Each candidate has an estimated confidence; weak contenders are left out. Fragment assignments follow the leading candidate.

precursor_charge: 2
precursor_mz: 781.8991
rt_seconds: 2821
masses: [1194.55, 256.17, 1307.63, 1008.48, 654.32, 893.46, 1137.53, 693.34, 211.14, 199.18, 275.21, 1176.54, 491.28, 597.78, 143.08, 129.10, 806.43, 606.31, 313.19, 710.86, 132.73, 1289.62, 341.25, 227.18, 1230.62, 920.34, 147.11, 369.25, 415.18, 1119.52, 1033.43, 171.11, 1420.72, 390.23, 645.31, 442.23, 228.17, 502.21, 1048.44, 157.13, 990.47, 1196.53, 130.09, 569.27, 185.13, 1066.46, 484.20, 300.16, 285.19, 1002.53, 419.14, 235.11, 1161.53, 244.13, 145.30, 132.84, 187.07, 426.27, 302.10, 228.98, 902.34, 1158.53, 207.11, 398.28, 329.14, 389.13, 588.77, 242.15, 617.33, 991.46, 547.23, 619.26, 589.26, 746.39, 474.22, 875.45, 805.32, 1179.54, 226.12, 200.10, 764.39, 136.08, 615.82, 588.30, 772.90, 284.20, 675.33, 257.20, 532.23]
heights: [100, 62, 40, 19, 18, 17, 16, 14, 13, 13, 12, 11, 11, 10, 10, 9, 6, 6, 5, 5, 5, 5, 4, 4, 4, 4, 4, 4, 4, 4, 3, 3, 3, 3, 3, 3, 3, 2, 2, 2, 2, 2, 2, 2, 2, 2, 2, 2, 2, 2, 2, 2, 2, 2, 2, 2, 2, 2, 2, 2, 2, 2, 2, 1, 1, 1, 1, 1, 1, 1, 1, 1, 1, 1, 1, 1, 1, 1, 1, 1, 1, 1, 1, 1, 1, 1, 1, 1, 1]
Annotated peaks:
y1 147.11
y2 275.21
y3 390.23
y4 491.28
y5 606.31
y6 693.34
y7 806.43
y8 893.46
y9 1008.48
y10 1137.53
y10(2+) 569.27
y11 1194.55
y11(2+) 597.78
y12 1307.63
y12(2+) 654.32
y13 1420.72
y13(2+) 710.86
b2 143.08
b3 256.17
b4 369.25
b5 426.27
y1-H2O 129.10
y1-NH3 130.09
y2-H2O 257.20
y5-H2O 588.30
y6-H2O 675.33
y8-H2O 875.45
y9-H2O 990.47
y9-NH3 991.46
y10-H2O 1119.52
y11-H2O 1176.54
y11-H2O(2+) 588.77
y11-NH3(2+) 589.26
y12-H2O 1289.62
y12-H2O(2+) 645.31
a3 228.17
a4 341.25
a5 398.28
precursor-H2O(2+) 772.90
int. AI-CO 157.13
int. IG 171.11
int. AI 185.13
int. GE 187.07
int. II-CO 199.18
int. II 227.18
int. DK 244.13
int. IIG 284.20
int. IGE 300.16
int. GED 302.10
int. GEDS 389.13
int. IGED 415.18
int. SDTD 419.14
Top candidate: AAIIGEDSLSDTDKK - 0.99
Elemental formula: C65H111N17O27 | Calculated mass: 1561.7835 Da | Intensity explained: 84% | Bonds covered: 13 of 14 | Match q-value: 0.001 | Observed mass: 1561.784 Da | Peptide ends: one end was not made by the enzyme | Order taken from the database: none

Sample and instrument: The sample: organism: Metallosphaera javensis; material: whole cells; treatment: none (host monoculture). The protease here was trypsin. The instrument in this experiment was Orbitrap Exploris 480; ions were fragmented by HCD.